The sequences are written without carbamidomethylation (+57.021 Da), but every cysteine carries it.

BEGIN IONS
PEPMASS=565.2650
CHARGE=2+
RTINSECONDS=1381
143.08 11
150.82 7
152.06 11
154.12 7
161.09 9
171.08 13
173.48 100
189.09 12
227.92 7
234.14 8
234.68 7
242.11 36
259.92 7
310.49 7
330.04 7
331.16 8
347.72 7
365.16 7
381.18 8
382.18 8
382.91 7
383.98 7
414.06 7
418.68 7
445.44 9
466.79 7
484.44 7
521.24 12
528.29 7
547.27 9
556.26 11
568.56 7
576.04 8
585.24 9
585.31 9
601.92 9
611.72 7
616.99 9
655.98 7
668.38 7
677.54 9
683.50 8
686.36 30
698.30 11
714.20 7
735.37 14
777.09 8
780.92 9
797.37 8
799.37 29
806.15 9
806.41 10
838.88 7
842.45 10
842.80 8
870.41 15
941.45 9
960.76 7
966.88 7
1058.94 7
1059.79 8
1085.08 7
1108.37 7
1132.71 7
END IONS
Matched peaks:
  234.14 y2
  381.18 y3
  585.24 y5
  799.37 y7
  870.41 y8
  941.45 y9
  189.09 b2
  331.16 b4
  521.24 y5-CH4SO
  735.37 y7-CH4SO
  806.41 y8-CH4SO
  171.08 b2-H2O
  242.11 b3-H2O
  161.09 a2
  556.26 prec-H2O²⁺
Peptide matches:
- STAATLM[Oxidation]GM[Oxidation]SK | very strong, 99%
Modified residues: oxidation on M7 and oxidation on M9; Monoisotopic mass: 1128.5155 Da; Error: -0.0 ppm; Bond coverage: 6 of 10; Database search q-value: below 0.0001; Source protein: Translation initiation factor eIF2B subunit alpha (CHLRE_16g687518v5, A0A2K3CW67); Organism: Chlamydomonas reinhardtii; Neutral mass: 1128.515 Da; Residues whose order the peaks leave open: S1-T2, T5-L6, M7-G8, S10-K11

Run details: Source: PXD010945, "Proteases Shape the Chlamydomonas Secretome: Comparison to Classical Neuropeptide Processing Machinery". The sample material stems from Chlamydomonas reinhardtii. The digest was prepared with trypsin. Acquisition details: instrument Orbitrap Fusion, fragmentation HCD.